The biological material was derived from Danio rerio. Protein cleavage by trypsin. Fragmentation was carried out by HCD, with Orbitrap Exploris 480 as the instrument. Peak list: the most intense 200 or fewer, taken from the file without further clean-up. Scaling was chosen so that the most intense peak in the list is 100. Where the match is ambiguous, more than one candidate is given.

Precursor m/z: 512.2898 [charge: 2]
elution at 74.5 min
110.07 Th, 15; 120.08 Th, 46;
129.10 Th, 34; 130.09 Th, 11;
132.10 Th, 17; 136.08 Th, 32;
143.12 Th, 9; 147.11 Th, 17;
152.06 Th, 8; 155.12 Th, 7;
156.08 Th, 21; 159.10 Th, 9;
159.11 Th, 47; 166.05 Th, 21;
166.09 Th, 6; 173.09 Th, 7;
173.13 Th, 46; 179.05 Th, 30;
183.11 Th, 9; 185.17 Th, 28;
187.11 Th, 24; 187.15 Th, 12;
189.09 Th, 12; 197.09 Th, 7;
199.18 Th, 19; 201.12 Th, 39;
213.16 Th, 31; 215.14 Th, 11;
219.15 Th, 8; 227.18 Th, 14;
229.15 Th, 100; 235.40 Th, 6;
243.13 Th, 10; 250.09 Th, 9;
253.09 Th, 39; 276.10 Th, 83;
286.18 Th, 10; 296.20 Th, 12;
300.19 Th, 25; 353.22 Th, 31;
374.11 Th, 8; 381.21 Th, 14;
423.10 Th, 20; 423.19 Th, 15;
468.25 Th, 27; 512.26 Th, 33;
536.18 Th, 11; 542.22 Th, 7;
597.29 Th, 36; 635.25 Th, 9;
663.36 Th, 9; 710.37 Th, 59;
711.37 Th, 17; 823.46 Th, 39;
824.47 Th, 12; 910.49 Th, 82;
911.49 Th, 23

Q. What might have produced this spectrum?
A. ISIIESSFK
Probability: 0.99
Alternatives: nothing close

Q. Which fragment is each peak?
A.
- imm F, 120.08
- y1-H2O, 129.10
- y1-NH3, 130.09
- y1, 147.11
- a2, 173.13
- b2-H2O, 183.11
- b2, 201.12
- b3-H2O, 296.20
- y3, 381.21
- y4, 468.25
- y5, 597.29
- y6, 710.37
- y6 M+1, 711.37
- y7, 823.46
- y7 M+1, 824.47
- y8, 910.49
- y8 M+1, 911.49

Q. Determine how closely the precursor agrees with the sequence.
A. +0.2 ppm, based on a calculated m/z of 512.2897.

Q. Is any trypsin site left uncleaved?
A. No.

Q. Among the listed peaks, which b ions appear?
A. b2.

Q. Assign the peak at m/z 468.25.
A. m/z 468.25 = y4; the last 4 residues (SSFK), charge 1+.